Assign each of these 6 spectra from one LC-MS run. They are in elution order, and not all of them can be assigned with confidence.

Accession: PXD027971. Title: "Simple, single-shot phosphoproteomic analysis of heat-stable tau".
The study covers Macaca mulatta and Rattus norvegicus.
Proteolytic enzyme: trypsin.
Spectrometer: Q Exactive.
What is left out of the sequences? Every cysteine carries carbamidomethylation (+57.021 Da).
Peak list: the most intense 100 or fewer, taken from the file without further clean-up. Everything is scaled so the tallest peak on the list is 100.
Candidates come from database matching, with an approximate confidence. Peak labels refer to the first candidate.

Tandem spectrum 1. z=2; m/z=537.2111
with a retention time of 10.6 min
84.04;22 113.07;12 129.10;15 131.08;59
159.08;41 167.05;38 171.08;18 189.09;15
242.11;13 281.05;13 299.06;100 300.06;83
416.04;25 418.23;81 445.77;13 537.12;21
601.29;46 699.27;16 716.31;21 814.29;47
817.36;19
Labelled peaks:
y1-H2O	129.10
a2	131.08
b2	159.08
int(ST-H2O)	171.08
int(ST)	189.09
b3-H2O	242.11
y4	418.23
y6-H3PO4	601.29
y6	699.27
y7-H3PO4	716.31
y7	814.29
y8-H3PO4	817.36
Possible sequences:
- ASTDNS[Phospho]PSSK | 90%
Explained intensity: 54%
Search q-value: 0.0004

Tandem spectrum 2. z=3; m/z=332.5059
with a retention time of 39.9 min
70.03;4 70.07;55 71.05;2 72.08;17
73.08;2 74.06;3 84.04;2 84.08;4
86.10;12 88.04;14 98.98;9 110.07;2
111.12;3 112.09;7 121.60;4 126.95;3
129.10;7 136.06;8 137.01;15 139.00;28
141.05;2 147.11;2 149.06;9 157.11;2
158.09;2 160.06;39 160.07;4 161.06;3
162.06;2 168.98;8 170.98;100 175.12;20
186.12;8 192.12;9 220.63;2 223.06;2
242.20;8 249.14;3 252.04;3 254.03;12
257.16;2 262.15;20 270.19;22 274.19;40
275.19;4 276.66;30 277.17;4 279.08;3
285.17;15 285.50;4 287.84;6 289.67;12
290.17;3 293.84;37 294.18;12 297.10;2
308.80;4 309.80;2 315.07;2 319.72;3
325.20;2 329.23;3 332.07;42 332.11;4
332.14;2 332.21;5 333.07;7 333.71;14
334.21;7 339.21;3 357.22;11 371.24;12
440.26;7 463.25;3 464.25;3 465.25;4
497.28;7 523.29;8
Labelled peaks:
immonium P	70.07
immonium V	72.08
immonium V+i	73.08
immonium T	74.06
immonium L/I	86.10
immonium R-NH3	112.09
y1-H2O	157.11
y1-NH3	158.09
y1	175.12
y3(2+)	186.12
b4-H2O(2+)	220.63
a2	242.20
y2-NH3	257.16
b2	270.19
y2	274.19
y2+i	275.19
a3	329.23
b3-H2O	339.21
b3	357.22
y3	371.24
b4-H2O	440.26
Possible sequences:
- RLSTS[Phospho]PVR | 95%
Explained intensity: 30%

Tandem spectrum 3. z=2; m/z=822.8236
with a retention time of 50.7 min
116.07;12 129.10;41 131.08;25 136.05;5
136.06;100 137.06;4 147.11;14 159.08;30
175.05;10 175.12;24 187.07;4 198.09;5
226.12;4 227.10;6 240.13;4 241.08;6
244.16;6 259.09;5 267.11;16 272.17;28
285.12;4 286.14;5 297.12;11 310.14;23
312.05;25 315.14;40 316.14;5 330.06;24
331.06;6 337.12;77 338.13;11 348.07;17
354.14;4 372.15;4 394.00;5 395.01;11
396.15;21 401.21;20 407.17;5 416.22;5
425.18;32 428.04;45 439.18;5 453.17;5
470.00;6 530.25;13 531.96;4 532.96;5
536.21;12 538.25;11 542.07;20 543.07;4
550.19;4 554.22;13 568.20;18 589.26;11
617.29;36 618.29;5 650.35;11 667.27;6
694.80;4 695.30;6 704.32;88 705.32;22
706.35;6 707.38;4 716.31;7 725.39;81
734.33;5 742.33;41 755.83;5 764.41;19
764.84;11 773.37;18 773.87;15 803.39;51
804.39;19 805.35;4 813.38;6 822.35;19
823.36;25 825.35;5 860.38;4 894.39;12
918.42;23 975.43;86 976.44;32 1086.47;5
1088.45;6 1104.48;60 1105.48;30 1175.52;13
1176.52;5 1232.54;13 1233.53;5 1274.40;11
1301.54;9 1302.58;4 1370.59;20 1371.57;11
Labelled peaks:
y1	116.07
a2	131.08
b2	159.08
y2-H2O	227.10
b5-H3PO4	372.15
y3	401.21
y4	530.25
y5	617.29
y5+i	618.29
y14-H3PO4(2+)	694.80
y14-H3PO4(2+)+i	695.30
y6	704.32
y6+i	705.32
y7	803.39
y7+i	804.39
y8	918.42
y9	975.43
y9+i	976.44
y10-H2O	1086.47
y10	1104.48
y10+i	1105.48
y11	1175.52
y11+i	1176.52
y12	1232.54
y12+i	1233.53
y13-H3PO4	1301.54
Possible sequences:
- SASS[Phospho]GAEGDVSSEREP | 65%
- SAS[Phospho]SGAEGDVSSEREP | 35%
Localization is not certain.

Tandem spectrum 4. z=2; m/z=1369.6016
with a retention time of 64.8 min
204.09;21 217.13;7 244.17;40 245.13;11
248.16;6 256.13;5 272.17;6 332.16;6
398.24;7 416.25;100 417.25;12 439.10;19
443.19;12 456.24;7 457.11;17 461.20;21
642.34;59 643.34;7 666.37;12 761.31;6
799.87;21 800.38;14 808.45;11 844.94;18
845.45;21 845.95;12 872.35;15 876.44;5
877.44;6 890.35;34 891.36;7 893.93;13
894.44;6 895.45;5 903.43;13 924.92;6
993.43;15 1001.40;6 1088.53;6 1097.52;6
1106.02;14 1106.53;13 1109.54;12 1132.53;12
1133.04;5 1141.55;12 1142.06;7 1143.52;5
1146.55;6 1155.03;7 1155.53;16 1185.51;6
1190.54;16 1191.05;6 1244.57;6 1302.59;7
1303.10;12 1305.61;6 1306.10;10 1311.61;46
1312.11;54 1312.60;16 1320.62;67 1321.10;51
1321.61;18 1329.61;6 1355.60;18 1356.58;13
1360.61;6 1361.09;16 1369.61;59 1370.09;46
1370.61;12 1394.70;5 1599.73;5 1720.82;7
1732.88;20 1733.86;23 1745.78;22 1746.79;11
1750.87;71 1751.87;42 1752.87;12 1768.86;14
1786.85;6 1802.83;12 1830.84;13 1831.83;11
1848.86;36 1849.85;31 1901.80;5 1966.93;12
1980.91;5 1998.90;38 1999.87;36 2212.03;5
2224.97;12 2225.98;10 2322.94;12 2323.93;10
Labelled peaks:
int(PF-CO)	217.13
int(PF)	245.13
y2	248.16
int(PFS)	332.16
y4-H2O	398.24
y4	416.25
y4+i	417.25
int(PFSE)	461.20
y6	642.34
y6+i	643.34
b8	761.31
b9-H2O	872.35
b9	890.35
y9-H3PO4	895.45
y17(2+)	924.92
y9	993.43
y21-H3PO4(2+)	1106.02
y21-H3PO4(2+)+i	1106.53
y22-H3PO4(2+)	1141.55
y22-H3PO4(2+)+i	1142.06
y21(2+)	1155.03
y21(2+)+i	1155.53
y22(2+)	1190.54
y22(2+)+i	1191.05
p-H3PO4(2+)	1320.62
p-H2O(2+)	1360.61
p-NH3(2+)	1361.09
y13-H3PO4	1394.70
b17	1745.78
b17+i	1746.79
y17-H3PO4	1750.87
y17-H3PO4+i	1751.87
y17-H3PO4+2i	1752.87
y17-H2O	1830.84
y17-H2O+i	1831.83
y17	1848.86
y17+i	1849.85
y19-H3PO4	1966.93
b20-H3PO4	1998.90
y20	2212.03
b22-H3PO4	2224.97
b22-H3PO4+i	2225.98
b22	2322.94
b22+i	2323.93
Possible sequences:
- GEGDAPFSEPGTTNTQRPSS[Phospho]PEPATK | 95%
Explained intensity: 50%

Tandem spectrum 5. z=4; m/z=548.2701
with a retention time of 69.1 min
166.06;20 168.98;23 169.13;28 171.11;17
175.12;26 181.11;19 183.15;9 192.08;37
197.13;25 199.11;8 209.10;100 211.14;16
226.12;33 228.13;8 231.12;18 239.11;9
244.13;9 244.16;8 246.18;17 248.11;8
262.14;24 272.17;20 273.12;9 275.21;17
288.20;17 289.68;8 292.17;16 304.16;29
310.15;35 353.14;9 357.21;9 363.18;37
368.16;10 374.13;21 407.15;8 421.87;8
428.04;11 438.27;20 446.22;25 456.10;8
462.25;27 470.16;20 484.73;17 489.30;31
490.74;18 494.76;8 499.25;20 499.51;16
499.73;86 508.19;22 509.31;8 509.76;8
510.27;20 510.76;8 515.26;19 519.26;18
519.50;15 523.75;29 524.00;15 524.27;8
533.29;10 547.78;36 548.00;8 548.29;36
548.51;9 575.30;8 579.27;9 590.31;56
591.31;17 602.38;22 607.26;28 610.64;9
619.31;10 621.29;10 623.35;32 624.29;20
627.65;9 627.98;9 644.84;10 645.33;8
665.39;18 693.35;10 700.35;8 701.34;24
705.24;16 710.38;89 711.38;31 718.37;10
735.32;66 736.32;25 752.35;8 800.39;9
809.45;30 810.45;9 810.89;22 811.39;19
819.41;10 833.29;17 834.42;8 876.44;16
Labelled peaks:
a2	181.11
b2	209.10
int(GAV)	228.13
y2-H2O	244.13
y2	262.14
b3	310.15
y3	363.18
y4	462.25
y5	533.29
y6	590.31
y6+i	591.31
y17(3+)	627.65
y17(3+)+i	627.98
y7-H2O	700.35
b7-H3PO4	701.34
y7	718.37
y8	819.41
y9	876.44
Possible sequences:
- AHTPQS[Phospho]PHKHLGTQGAVTDK | 90%
Explained intensity: 21%
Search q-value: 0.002
Protein's organism: Macaca mulatta

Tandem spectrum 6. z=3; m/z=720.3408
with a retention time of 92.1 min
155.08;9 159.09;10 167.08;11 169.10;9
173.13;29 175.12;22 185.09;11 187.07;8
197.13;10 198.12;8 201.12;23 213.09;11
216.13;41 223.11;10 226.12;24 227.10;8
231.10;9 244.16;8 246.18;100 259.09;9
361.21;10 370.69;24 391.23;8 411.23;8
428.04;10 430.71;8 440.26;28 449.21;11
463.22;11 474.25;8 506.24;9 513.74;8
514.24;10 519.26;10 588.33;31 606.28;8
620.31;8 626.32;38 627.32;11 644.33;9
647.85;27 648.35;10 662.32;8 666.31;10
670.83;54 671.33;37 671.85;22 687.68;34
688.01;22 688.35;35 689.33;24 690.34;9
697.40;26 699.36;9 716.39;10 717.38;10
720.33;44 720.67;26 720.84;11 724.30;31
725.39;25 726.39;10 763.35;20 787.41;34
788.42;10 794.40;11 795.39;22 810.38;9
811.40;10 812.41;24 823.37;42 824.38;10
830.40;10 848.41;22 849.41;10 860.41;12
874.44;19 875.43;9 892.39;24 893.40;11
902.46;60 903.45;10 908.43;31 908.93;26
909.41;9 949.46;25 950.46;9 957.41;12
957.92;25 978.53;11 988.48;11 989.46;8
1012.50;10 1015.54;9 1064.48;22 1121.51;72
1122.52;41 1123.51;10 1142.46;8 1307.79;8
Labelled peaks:
int(GE)	187.07
int(SK-H2O)	198.12
int(SK)	216.13
y2	246.18
y3	361.21
b4-H3PO4	440.26
y5	588.33
b6-H3PO4	626.32
b6-H3PO4+i	627.32
p-H3PO4(3+)	687.68
p-H3PO4(3+)+i	688.01
p-H3PO4(3+)+2i	688.35
y6-H2O	699.36
y6	717.38
b6	724.30
b7-H3PO4	725.39
b7-H3PO4+i	726.39
y15(2+)	811.40
b8-H3PO4	812.41
b7	823.37
b7+i	824.38
y7-H2O	830.40
y7	848.41
b8-H2O	892.39
b8-H2O+i	893.40
y17-H3PO4(2+)	902.46
b17-H3PO4(2+)	908.43
b17-H3PO4(2+)+i	908.93
y8	949.46
y8+i	950.46
b17(2+)	957.41
y9	1064.48
y10	1121.51
y10+i	1122.52
Possible sequences:
- RTS[Phospho]LGEVSKGDTMENLDVK | 75%
- RT[Phospho]SLGEVSKGDTMENLDVK | 25%
Localization is not certain.
Protein's organism: Macaca mulatta